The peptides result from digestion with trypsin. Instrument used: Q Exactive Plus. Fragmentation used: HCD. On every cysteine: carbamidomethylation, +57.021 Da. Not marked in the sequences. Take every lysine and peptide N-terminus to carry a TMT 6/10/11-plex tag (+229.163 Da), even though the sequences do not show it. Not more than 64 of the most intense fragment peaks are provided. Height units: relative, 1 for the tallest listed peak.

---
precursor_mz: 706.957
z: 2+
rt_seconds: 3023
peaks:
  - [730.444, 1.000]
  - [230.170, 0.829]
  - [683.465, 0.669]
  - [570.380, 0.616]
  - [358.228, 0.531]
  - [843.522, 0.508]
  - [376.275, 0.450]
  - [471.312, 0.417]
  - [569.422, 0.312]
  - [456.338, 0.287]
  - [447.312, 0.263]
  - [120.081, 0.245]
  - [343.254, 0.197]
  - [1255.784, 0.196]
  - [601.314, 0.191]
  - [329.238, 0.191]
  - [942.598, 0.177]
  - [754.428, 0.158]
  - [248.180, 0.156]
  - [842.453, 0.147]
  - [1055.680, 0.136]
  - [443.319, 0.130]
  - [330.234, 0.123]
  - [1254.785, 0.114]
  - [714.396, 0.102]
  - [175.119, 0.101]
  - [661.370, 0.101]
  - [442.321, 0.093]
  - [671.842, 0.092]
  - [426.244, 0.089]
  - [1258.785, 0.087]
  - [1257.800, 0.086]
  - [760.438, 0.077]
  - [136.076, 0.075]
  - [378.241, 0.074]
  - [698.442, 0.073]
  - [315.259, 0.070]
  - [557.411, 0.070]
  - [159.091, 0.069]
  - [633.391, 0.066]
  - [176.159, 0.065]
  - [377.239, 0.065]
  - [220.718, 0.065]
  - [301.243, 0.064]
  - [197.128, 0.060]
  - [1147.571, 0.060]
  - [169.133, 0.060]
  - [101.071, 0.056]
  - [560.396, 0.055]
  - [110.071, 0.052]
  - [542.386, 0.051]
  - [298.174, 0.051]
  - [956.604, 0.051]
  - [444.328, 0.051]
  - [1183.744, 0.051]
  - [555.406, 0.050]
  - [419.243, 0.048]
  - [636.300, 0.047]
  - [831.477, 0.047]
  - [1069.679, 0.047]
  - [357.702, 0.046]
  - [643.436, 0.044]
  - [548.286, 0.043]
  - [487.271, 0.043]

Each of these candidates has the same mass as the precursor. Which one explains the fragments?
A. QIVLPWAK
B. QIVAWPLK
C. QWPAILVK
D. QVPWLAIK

Candidate A, QIVLPWAK. Series b and y, matched ions: 11 for A, 7 for B, 3 for C and 5 for D.

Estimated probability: 0.99
Interpreted peaks: 376.275 (y1 +K), 447.312 (y2 +A), 633.391 (y3 +W), 730.444 (y4 +P), 843.522 (y5 +L), 942.598 (y6 +V), 1055.680 (y7 +I), 358.228 (b1 +Q), 471.312 (b2 +I), 570.380 (b3 +V), 683.465 (b4 +L), 330.234 (a1), 443.319 (a2), 542.386 (a3), 698.442 (prec-17(2+)), 101.071 (Q immonium), 159.091 (W immonium), 230.170 (whole tag)